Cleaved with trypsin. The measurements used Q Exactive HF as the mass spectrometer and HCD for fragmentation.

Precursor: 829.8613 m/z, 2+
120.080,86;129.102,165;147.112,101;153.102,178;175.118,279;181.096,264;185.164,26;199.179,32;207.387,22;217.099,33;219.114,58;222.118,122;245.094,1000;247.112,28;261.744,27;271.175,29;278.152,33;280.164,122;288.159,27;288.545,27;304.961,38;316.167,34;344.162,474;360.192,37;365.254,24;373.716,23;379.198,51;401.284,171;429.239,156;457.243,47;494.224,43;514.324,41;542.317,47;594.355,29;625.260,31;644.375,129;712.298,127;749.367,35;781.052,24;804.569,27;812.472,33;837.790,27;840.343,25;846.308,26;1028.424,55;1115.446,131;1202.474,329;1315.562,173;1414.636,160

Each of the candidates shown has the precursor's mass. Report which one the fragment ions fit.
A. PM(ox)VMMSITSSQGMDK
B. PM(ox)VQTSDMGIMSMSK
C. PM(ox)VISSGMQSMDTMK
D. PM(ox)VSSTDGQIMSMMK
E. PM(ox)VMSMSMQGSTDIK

Option C, PM(ox)VISSGMQSMDTMK.

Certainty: 95%
Next best: P(ox)MVISSGMQSMDTMK, probability 5%
Assignments (top candidate):
* 129.10 = y1-H2O
* 147.11 = y1
* 181.10 = b2-CH4SO
* 217.10 = a2
* 245.09 = b2
* 278.15 = y2
* 280.16 = b3-CH4SO
* 316.17 = a3
* 344.16 = b3
* 360.19 = internal M(ox)VI
* 379.20 = y3
* 457.24 = b4
* 494.22 = y4
* 625.26 = y5
* 712.30 = y6
* 1028.42 = y9
* 1115.45 = y10
* 1202.47 = y11
* 1315.56 = y12
* 1414.64 = y13